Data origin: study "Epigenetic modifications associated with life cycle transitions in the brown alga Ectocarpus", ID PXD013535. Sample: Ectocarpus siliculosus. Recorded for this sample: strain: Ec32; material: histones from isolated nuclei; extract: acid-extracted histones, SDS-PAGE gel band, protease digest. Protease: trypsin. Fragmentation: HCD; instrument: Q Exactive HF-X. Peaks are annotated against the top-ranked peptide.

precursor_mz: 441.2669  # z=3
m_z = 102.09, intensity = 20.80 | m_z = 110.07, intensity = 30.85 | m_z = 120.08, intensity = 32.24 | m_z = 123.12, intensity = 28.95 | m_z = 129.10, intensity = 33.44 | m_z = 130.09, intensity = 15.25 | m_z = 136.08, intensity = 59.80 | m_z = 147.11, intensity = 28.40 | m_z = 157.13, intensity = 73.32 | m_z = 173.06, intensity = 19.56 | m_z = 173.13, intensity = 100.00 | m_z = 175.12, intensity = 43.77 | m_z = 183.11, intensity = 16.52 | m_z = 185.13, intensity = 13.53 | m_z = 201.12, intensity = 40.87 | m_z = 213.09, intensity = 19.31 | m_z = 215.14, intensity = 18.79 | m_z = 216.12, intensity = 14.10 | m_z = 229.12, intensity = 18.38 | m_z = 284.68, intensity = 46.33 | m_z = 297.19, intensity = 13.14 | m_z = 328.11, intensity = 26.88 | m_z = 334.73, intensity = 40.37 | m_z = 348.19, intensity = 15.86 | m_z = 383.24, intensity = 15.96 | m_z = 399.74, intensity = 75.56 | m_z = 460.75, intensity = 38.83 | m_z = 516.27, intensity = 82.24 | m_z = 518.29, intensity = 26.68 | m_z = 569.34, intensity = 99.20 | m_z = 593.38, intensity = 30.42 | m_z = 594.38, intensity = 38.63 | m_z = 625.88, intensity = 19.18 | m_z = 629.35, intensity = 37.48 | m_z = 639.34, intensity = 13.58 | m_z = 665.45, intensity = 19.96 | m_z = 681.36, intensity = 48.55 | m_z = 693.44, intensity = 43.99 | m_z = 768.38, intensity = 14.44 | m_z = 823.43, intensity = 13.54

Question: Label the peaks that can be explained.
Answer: 110.07 = imm(H), 120.08 = imm(F), 157.13 = a2, 175.12 = y1, 185.13 = b2, 516.27 = y4, 569.34 = y10^2, 594.38 = b6, 625.88 = y11^2, 629.35 = y5, 665.45 = a7, 693.44 = b7

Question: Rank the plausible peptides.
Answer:
1) AIGRPVVIGFHR	0.99